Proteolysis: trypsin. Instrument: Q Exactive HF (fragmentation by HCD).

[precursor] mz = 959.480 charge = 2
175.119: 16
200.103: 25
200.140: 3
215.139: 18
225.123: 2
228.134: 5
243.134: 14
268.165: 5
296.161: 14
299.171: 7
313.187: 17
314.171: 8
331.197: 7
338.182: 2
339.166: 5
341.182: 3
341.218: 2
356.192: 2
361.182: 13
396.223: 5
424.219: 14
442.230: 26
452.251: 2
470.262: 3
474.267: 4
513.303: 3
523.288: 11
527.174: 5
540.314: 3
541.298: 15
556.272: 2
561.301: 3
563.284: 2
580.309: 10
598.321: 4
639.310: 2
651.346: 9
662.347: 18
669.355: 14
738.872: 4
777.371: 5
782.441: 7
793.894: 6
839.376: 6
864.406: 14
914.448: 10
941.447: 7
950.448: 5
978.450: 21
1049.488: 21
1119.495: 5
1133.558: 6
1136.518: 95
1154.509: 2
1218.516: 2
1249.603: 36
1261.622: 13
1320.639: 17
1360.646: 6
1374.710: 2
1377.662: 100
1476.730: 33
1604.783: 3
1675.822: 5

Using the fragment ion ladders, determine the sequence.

Converting the precursor at m/z 959.480 (2+) to neutral mass gives 1916.945 Da.

y series, C-terminal residue first, counted from water plus a proton (19.018):
y1 175.119: +156.101 = R
y? 361.182: +186.063 = a gap, perhaps W, or A + D, or E + G
y? 474.267: +113.085 = L/I
y? 561.301: +87.034 = S
y? 662.347: +101.046 = T
y? 777.371: +115.024 = D
y? 864.406: +87.035 = S
y? 978.450: +114.044 = N
y? 1049.488: +71.038 = A
y? 1136.518: +87.030 = S
y? 1249.603: +113.085 = L/I
y? 1320.639: +71.036 = A
y? 1377.662: +57.023 = G
y? 1476.730: +99.068 = V
y? 1604.783: +128.053 = Q
y? 1675.822: +71.039 = A
Interval from the last y ion to the full peptide (MH+): 242.13 = a gap, perhaps E + L/I, or K + N

b series | from N-terminus | start H+ (1.007):
b2 243.134: +242.127 = a gap, perhaps E + L/I, or K + N
b3 314.171: +71.037 = A
b4 442.230: +128.059 = Q
b5 541.298: +99.068 = V
b6 598.321: +57.023 = G
b7 669.355: +71.034 = A
b8 782.441: +113.086 = L/I

So far the sequence reads [gap 242.127]AQVGALSANSDTSL[gap 186.063]R, with masses in place of the unread parts. Each L may be isoleucine.

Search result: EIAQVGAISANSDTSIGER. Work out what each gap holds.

- EI: calculated 242.127, observed 242.127
- GE: calculated 186.064, observed 186.063
Total: 1916.944 Da calculated, 1916.945 Da from the precursor.

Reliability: 0.99
Peaks accounted for: y14 1377.662, y11 1136.518, y12 1249.603, y15 1476.730, b4 442.230, AQ internal 200.103, y10 1049.488, y9 978.450, a2 215.139, y6 662.347, y13 1320.639, IAQ internal 313.187, y1 175.119, b5 541.298, b4-H2O 424.219, y8 864.406, b3-H2O 296.161, b2 243.134, b7 669.355, y3 361.182, b5-H2O 523.288, b6-H2O 580.309, b7-H2O 651.346, b3 314.171, b8 782.441, AQV internal 299.171, y16-H2O++ 793.894, y14-NH3 1360.646, y11-NH3 1119.495, y17 1675.822, QV internal 228.134, y7 777.371, b6 598.321, y15++ 738.872, y4 474.267, a5 513.303, y16 1604.783, QV-CO internal 200.140, y5 561.301, VGAI internal 341.218, b2-H2O 225.123, AQVG internal 356.192